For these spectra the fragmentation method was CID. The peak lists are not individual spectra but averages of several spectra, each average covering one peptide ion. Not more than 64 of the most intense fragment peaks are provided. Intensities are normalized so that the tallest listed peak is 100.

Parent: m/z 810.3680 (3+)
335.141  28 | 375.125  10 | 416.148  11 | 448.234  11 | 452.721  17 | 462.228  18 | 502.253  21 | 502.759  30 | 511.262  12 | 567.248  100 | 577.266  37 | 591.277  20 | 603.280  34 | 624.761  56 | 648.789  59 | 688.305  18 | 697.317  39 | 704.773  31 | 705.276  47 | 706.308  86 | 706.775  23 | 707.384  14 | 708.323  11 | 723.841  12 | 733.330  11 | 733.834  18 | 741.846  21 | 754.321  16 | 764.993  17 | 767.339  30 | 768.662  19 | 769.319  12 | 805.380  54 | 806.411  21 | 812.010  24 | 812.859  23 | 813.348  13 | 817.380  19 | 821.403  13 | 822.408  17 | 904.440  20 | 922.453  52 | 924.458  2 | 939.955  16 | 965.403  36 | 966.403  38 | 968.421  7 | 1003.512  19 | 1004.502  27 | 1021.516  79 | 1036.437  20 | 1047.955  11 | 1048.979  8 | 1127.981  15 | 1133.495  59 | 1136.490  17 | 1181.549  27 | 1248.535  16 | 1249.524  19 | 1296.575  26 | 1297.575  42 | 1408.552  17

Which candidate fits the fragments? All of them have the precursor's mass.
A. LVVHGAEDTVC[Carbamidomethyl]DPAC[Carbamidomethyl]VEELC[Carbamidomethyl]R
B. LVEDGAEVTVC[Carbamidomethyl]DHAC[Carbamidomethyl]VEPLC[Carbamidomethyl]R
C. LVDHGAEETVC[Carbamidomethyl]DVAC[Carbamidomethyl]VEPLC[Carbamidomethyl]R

The answer is LVVHGAEDTVC[Carbamidomethyl]DPAC[Carbamidomethyl]VEELC[Carbamidomethyl]R, option A.

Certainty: confident
Peak identities:
y2	335.141
internal VC[Carbamidomethyl]D	375.125
y3	448.234
b9-H2O++	452.721
b10-H2O++	502.253
b10++	511.262
y9++	567.248
y4	577.266
b11++	591.277
y10++	624.761
b12++	648.789
y5-H2O	688.305
b13++	697.317
y11++	704.773
y11++ M+1	705.276
y5	706.308
b14-H2O++	723.841
y12++	754.321
y6	805.380
b15++	812.859
b15++ M+1	813.348
b8	821.403
b9-H2O	904.440
b9	922.453
y7	965.403
y7 M+1	966.403
b10-H2O	1003.512
b10	1021.516
y8	1036.437
b19++	1047.955
b20++	1127.981
y9	1133.495
b11	1181.549
y10	1248.535
y10 M+1	1249.524
b12	1296.575
y11	1408.552